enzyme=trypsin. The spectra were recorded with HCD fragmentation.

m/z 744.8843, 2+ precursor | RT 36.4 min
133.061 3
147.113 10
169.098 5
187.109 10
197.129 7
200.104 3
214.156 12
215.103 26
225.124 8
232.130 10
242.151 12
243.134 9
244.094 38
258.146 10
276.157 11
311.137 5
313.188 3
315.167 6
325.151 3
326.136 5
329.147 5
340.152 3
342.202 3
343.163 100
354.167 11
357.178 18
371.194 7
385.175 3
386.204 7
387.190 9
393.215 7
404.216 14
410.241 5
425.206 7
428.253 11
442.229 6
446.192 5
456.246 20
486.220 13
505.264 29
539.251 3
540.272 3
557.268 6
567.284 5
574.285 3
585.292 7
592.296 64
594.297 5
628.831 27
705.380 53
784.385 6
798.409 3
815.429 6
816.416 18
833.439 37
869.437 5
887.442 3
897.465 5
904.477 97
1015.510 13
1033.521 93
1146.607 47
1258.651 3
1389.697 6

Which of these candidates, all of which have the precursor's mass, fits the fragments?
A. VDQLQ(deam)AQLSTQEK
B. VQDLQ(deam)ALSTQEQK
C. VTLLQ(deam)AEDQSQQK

A. b and y ions matched: 17 for A, 10 for B and 2 for C.

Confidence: confident, 99%
Interpreted peaks:
b3	343.163
y8	904.477
y9	1033.521
y5	592.296
y6	705.380
y10	1146.607
internal DQ	244.094
y7	833.439
y4	505.264
y11-18(2+)	628.831
b2	215.103
b4	456.246
internal DQL	357.178
y7-17	816.416
y3	404.216
internal DQLQ(deam)	486.220
y9-18	1015.510
internal QL	242.151
internal QL-28	214.156
y2	276.157
a4	428.253
y2-18	258.146
a2	187.109
y1	147.113
y3-17	387.190
internal LQ(deam)	243.134
b5	585.292
y3-18	386.204
internal QLQ(deam)	371.194
y12	1389.697
internal QLQ(deam)A	442.229
y7-18	815.429
a3	315.167
b7	784.385
internal STQE	446.192
b8	897.465
internal Q(deam)AQ	329.147
b3-17	326.136
b5-18	567.284
y5-18	574.285
internal AQ	200.104
internal AQL	313.188
b3-18	325.151